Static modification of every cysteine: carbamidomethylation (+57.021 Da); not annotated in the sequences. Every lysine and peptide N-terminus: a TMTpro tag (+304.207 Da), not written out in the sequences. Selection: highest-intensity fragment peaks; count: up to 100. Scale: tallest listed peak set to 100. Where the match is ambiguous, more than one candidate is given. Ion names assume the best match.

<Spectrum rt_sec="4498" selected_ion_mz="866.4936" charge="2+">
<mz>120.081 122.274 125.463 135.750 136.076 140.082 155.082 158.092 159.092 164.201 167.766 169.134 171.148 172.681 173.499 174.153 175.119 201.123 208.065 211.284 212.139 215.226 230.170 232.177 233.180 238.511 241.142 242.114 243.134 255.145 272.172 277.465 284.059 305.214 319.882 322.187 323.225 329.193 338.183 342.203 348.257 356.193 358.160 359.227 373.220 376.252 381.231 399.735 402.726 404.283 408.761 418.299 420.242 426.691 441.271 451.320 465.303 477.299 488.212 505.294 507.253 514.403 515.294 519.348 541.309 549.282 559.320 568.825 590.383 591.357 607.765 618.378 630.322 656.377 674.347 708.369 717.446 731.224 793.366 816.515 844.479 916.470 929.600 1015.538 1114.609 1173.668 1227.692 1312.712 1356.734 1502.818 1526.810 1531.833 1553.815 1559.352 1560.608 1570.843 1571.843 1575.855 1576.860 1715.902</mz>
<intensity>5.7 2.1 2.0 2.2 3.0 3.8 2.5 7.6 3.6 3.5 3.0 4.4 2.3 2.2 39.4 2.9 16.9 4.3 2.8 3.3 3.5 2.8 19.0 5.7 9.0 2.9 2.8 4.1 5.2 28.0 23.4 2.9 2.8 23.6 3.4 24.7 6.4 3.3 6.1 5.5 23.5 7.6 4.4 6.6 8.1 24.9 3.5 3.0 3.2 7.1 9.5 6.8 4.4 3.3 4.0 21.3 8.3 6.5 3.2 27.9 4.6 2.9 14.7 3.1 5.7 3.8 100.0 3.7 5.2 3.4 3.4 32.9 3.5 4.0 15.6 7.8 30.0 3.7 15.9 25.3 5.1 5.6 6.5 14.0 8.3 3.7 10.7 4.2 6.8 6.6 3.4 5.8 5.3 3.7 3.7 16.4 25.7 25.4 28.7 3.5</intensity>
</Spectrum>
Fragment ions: y1 +R = 175.12; y2 +P = 272.17; y3 +T = 373.22; y5 +SV = 559.32; y6 +D = 674.35; y8 +IE = 916.47; y9 +V = 1015.54; y10 +V = 1114.61; y11 +L = 1227.69; y12 +E = 1356.73; b1 +A = 376.25; b2 +E = 505.29; b3 +L = 618.38; b4 +V = 717.45; b5 +V = 816.52; b6 +I = 929.60; b8 +ED = 1173.67; y1-17 = 158.09; y2-17 = 255.15; y3-17 = 356.19; y5-18 = 541.31; a1 = 348.26; a2 = 477.30; a3 = 590.38; internal VT = 201.12; internal EL = 243.13; internal ELV = 342.20; internal IED = 358.16; internal ELVV = 441.27; intact tag = 305.21
Proposed sequence: AELVVIEDSVTPR, probability 99%
Molecular formula: C70[13C]7H131N17[15N]2O25; Mass error: -0.7 ppm; Intensity explained: 51%; Bond coverage: 11 of 12; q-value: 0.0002; Order not shown by the fragments: S9-V10

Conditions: Source organism: Rattus norvegicus. Conditions of this sample: material: whole brain. Proteolysis was carried out with trypsin. MS instrument: Orbitrap Fusion | fragmentation: HCD.